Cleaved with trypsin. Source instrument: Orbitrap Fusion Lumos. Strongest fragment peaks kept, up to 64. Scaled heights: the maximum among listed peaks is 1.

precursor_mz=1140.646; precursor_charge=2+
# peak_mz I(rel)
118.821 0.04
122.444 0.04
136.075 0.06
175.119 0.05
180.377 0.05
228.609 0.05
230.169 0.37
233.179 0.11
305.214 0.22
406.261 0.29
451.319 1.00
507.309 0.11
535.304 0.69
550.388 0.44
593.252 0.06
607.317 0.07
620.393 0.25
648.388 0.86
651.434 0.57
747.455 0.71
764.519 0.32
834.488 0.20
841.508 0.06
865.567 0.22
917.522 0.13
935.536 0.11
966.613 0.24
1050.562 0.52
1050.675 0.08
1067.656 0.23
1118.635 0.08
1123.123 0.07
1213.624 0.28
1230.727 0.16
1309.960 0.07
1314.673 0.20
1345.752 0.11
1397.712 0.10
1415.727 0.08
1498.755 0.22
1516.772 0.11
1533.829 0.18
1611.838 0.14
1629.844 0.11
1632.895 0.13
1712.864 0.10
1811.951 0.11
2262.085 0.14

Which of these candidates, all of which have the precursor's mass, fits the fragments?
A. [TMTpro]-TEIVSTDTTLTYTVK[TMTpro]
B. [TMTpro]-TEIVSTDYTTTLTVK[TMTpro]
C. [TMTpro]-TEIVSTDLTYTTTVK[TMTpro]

Answer B: [TMTpro]-TEIVSTDYTTTLTVK[TMTpro]. Matched b and y ions: 15 for A, 23 for B and 15 for C.

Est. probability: 99%
Matched peaks: y1 (451.32), y2 (550.39), y3 (651.43), y4 (764.52), y5 (865.57), y6 (966.61), y7 (1067.66), y8 (1230.73), y9 (1345.75), y11 (1533.83), y12 (1632.90), b1 (406.26), b2 (535.30), b3 (648.39), b4 (747.46), b5 (834.49), b6 (935.54), b7 (1050.56), b8 (1213.62), b9 (1314.67), b10 (1415.73), b11 (1516.77), b12 (1629.84), b6-18 (917.52), b10-18 (1397.71), b11-18 (1498.76), b12-18 (1611.84), b14-18 (1811.95), a2 (507.31), a3 (620.39), Imm-Y (136.08), cleaved tag (305.21)